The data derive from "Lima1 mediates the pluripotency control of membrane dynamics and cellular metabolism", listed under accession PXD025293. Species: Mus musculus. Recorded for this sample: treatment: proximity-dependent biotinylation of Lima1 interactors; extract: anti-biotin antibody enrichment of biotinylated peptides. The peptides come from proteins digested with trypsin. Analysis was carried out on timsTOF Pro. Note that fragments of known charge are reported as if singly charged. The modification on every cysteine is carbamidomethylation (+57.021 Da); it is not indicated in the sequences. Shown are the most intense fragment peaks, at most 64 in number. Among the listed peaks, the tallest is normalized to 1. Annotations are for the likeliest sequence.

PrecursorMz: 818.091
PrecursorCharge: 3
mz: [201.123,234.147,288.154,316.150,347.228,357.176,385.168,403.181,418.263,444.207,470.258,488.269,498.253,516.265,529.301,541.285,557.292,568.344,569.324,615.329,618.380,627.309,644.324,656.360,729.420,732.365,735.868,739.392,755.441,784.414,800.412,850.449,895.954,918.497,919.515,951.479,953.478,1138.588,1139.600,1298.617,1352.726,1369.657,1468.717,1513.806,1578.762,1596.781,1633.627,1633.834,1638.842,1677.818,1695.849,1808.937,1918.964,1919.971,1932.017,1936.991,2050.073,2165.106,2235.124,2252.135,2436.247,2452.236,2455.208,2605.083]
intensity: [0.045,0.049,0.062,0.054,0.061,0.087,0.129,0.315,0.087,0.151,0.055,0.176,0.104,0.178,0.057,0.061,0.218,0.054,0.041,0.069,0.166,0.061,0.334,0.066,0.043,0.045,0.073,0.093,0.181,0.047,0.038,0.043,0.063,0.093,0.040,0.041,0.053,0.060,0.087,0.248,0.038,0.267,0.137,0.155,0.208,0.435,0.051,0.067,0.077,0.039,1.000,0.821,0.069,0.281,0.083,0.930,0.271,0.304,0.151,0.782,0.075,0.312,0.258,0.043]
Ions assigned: 1695.849 is y15, 1936.991 is y17, 1808.937 is y16, 2252.135 is y20, 1596.781 is y14, 644.324 is b6, 403.181 is b4, 2452.236 is p, 2165.106 is y19, 1919.971 is y17-NH3, 2050.073 is y18, 1369.657 is y12, 1298.617 is y11, 1578.762 is y14-H2O, 755.441 is y7, 516.265 is b5, 488.269 is a5, 618.380 is y6, 2235.124 is y20-NH3, 444.207 is int(SDIQ), 1468.717 is y13, 385.168 is b4-H2O, 498.253 is b5-H2O, 918.497 is y8, 739.392 is b7-H2O, 418.263 is y4, 357.176 is int(DIQ), 1918.964 is y17-H2O, 288.154 is b3, 347.228 is y3, 541.285 is y9(2+), 1138.588 is y10, 470.258 is int(DIQI), 316.150 is int(LSD), 234.147 is y2, 201.123 is b2
Sequences that fit:
1. SLSDIQIVQVACGYYHSLALSK (confidence 99%)
PTMs: only the fixed ones | Calculated monoisotopic mass: 2451.2468 Da | Intensity explained: 81% | Protein match: Probable E3 ubiquitin-protein ligase HERC4 (Herc4, Q6PAV2) | Order taken from the database: S1-L2, S17-L18, S21-K22